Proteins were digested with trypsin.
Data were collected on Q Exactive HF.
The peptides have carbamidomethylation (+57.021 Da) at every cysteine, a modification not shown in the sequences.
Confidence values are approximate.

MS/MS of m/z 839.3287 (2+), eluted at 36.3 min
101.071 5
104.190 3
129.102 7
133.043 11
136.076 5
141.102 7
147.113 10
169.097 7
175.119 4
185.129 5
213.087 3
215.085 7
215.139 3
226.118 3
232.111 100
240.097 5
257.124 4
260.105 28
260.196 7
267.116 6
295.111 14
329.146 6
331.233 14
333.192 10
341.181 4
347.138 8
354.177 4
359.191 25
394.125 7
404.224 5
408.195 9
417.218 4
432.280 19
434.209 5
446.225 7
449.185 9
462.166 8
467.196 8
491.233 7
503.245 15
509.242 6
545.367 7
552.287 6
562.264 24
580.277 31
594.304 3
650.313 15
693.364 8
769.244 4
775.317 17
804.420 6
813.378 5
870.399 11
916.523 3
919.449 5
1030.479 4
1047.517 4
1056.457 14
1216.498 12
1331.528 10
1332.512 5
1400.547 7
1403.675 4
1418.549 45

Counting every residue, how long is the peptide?
The peptide has 15 residues.

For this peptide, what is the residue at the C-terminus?
Lysine, written K.

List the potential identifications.
  CVSDCGEGYFGSPDK (99%)

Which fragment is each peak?
m/z 129.102: y1-H2O
m/z 133.043: a1
m/z 136.076: immonium Y
m/z 147.113: y1
m/z 213.087: internal PD
m/z 232.111: a2
m/z 260.105: b2
m/z 341.181: y3-H2O
m/z 347.138: b3
m/z 359.191: y3
m/z 446.225: y4
m/z 462.166: b4
m/z 503.245: y5
m/z 650.313: y6
m/z 813.378: y7
m/z 870.399: y8
m/z 1056.457: y10
m/z 1216.498: y11
m/z 1331.528: y12
m/z 1400.547: y13-H2O
m/z 1418.549: y13

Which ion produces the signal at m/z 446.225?
The ion y4 gives the peak at m/z 446.225; it corresponds to the last 4 residues (SPDK), charge 1+.

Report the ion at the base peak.
Ion: a2. m/z: 232.111. Corresponds to the first 2 residues (CV), charge 1+, minus CO.

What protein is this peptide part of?
Deleted in malignant brain tumors 1 protein-like (LOC116299620, A0A6P8IDD0, Actinia tenebrosa), residues 290 to 304.

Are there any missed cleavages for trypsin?
No site was missed.